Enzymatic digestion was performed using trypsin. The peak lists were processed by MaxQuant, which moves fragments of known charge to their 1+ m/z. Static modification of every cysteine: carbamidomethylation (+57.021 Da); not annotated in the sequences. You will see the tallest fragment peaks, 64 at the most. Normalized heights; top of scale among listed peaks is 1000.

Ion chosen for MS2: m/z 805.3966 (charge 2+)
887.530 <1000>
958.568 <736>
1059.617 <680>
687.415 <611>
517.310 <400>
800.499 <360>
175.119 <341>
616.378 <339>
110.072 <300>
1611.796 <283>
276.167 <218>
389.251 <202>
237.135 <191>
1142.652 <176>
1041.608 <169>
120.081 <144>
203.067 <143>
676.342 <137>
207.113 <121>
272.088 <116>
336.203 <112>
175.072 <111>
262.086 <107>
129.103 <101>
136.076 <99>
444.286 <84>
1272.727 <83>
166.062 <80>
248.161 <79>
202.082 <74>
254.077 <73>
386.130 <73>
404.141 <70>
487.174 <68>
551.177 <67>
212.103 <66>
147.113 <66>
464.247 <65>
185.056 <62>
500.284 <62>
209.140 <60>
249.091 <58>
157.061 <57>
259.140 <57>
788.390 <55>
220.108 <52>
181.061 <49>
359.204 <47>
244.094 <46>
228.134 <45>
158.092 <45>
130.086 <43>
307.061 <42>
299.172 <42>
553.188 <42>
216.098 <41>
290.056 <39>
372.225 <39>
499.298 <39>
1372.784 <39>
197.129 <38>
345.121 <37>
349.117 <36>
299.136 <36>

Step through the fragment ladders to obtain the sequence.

The neutral mass is 1608.779 Da for the 2+ precursor at m/z 805.3966.

y series, reading in from the C-terminus, initial value water plus a proton (19.018):
y1 175.119: +156.101 = R
y2 276.167: +101.048 = T
y3 389.251: +113.084 = L/I
y4 517.310: +128.059 = Q
y5 616.378: +99.068 = V
y6 687.415: +71.037 = A
y7 800.499: +113.084 = L/I
y8 887.530: +87.031 = S
y9 958.568: +71.038 = A
y10 1059.617: +101.049 = T
Between the last y ion and the whole peptide (MH+): 550.17 = unidentified residues

b ladder, read from the N-terminal end, beginning with a proton (1.007):
b2 203.067: +202.060 = a gap, perhaps A + M, or D + S
b4 404.141: +201.074 = a gap, perhaps N + S
b5 551.177: +147.036 = M(+15.99)

The steps fix <202.060><201.074>M[Oxidation]TASLAVQLTR, where a mass stands for residues that they leave open. L = Leu or Ile.

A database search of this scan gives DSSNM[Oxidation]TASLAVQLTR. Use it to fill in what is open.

Gap 202.060 -> DS (202.059)
Gap 201.074 -> SN (201.075)
Peptide mass: 1608.778 Da (calculated).

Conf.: 99%
Marked peaks: 175.119 (y1 +R), 276.167 (y2 +T), 389.251 (y3 +L), 517.310 (y4 +Q), 616.378 (y5 +V), 687.415 (y6 +A), 800.499 (y7 +L), 887.530 (y8 +S), 958.568 (y9 +A), 1059.617 (y10 +T), 203.067 (b2 +DS), 404.141 (b4 +SN), 551.177 (b5 +M[Oxidation]), 158.092 (y1-NH3), 259.140 (y2-NH3), 372.225 (y3-NH3), 499.298 (y4-H2O), 500.284 (y4-NH3), 1041.608 (y10-H2O), 1142.652 (y11-CH4SO), 185.056 (b2-H2O), 272.088 (b3-H2O), 386.130 (b4-H2O), 175.072 (a2), 202.082 (int SN), 228.134 (int VQ), 249.091 (int M[Oxidation]T), 262.086 (int NM[Oxidation]), 299.172 (int AVQ), 349.117 (int SNM[Oxidation])